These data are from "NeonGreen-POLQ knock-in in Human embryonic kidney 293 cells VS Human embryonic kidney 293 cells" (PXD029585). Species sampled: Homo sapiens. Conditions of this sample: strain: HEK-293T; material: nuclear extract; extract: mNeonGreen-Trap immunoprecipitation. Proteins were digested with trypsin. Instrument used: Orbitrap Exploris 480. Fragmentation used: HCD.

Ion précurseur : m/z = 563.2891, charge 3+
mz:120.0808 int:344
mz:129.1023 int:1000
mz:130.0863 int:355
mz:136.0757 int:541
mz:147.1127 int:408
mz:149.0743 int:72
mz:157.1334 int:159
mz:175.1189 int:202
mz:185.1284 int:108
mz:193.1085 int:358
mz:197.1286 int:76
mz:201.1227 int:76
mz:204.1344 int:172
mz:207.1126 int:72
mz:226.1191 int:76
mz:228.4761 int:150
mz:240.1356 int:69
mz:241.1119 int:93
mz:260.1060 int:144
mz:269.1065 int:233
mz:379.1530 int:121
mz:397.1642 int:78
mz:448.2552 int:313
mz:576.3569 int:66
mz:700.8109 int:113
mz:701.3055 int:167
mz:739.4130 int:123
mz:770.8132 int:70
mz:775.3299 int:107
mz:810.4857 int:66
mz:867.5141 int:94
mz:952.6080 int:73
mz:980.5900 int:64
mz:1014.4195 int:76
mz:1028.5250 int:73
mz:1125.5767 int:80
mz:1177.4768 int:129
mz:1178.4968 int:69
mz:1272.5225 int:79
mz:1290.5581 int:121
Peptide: KESFAPGTMYKPFGK
Chance of being right: 99%
Could also be: n/a
Modifications: none
Mass error: +0.9 ppm
Matched intensity: 52%
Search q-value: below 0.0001
Protein: RNA-binding protein 41 (RBM41, Q96IZ5)
Location: 47-61
Taxon: Homo sapiens
Marked peaks: 120.0808 imm. F, 129.1023 y1-H2O+, 130.0863 y1-NH3+, 136.0757 imm. Y, 147.1127 y1+, 204.1344 y2+, 226.1191 internal APG, 240.1356 b2-H2O+, 448.2552 y4+, 739.4130 y6+, 1028.5250 y9+, 1125.5767 y10+